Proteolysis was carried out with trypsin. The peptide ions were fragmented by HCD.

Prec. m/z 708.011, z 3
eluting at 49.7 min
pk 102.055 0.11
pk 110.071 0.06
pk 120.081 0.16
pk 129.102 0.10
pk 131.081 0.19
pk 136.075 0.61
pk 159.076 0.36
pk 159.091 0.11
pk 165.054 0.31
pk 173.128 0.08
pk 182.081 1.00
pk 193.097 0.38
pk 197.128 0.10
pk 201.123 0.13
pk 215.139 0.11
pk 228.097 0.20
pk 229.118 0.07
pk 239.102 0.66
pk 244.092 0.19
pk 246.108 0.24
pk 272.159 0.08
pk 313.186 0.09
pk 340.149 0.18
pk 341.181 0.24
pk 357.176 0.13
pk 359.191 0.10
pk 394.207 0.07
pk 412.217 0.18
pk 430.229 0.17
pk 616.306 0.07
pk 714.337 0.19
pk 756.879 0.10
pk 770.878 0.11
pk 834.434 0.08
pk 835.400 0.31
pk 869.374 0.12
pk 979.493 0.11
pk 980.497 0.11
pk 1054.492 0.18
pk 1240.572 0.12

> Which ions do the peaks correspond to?
182.081: y1 +Y | 239.102: y2 +G | 340.149: y3 +T | 159.076: b2 +SA | 246.108: b3 +S | 359.191: b4 +L | 430.229: b5 +A | 616.306: b6 +W | 714.337: b14++ | 770.878: b15++ +L | 835.400: b16++ +E | 228.097: b3-H2O | 341.181: b4-H2O | 412.217: b5-H2O | 131.081: a2 | 173.128: int(SL-CO) | 197.128: int(IT-H2O) | 201.123: int(SL) | 215.139: int(IT) | 272.159: int(ASL) | 357.176: int(GGLE) | 102.055: imm. E | 110.071: imm. H | 136.075: imm. Y | 159.091: imm. W

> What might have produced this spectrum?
{"SASLAWGKPHYDGGLEITGY": "near certain, 99%"}

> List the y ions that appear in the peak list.
y1, y2 and y3.

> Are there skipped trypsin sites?
No missed sites.

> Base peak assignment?
It is y1 at m/z 182.081: the last residue (Y), charge 1+.